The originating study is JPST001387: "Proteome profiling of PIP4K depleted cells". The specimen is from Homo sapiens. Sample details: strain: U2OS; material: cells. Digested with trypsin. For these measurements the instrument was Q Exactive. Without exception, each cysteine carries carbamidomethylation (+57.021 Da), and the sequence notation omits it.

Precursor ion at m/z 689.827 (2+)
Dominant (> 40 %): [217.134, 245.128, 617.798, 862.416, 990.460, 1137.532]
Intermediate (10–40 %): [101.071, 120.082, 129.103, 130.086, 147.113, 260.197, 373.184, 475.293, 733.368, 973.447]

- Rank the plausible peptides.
  GSPFQEEEGSALK
Assignment confidence: firm
Other candidates: none

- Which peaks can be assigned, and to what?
    147.113 y1+
  260.197 y2+
  475.293 y5+
  733.368 y7+
  862.416 y8+
  990.460 y9+
  1137.532 y10+
  617.798 y11++
  129.103 y1-H2O+
  130.086 y1-NH3+
  973.447 y9-NH3+
  217.134 int. PF-CO
  245.128 int. PF
  373.184 int. PFQ
  101.071 immonium Q
  120.082 immonium F